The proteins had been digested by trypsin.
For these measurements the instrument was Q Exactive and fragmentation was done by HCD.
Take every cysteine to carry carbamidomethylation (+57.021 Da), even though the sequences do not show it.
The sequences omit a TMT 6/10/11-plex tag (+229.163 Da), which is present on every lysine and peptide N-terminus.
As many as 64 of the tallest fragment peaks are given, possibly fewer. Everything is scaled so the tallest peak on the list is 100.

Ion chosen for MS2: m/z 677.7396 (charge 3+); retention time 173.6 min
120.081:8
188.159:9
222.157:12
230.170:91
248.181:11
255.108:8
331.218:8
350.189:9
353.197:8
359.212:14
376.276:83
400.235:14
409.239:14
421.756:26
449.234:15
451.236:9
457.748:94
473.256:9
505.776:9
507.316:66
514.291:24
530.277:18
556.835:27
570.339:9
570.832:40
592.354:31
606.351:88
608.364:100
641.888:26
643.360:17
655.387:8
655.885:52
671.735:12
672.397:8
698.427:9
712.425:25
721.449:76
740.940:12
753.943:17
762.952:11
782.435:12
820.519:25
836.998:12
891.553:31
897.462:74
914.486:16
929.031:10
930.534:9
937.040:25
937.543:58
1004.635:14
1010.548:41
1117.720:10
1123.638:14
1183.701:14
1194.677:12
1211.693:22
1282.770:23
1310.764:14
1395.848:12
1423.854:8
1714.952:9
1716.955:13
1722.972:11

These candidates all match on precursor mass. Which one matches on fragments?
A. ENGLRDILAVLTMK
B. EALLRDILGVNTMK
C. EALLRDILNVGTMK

A.

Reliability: 99%
Assignments:
  376.28 y1
  507.32 y2
  608.36 y3
  721.45 y4
  820.52 y5
  891.55 y6
  1004.64 y7
  1117.72 y8
  837.00 y13++
  359.21 b1
  473.26 b2
  530.28 b3
  643.36 b4
  400.24 b5++
  914.49 b6
  457.75 b6++
  514.29 b7++
  570.83 b8++
  1211.69 b9
  606.35 b9++
  1310.76 b10
  655.89 b10++
  1423.85 b11
  712.43 b11++
  762.95 b12++
  782.44 b5-NH3
  897.46 b6-NH3
  449.23 b6-NH3++
  1010.55 b7-NH3
  505.78 b7-NH3++
  1123.64 b8-NH3
  1194.68 b9-NH3
  753.94 b12-H2O++
  331.22 a1
  1183.70 a9
  1282.77 a10
  1395.85 a11
  671.74 precursor-H2O+++
  230.17 whole tag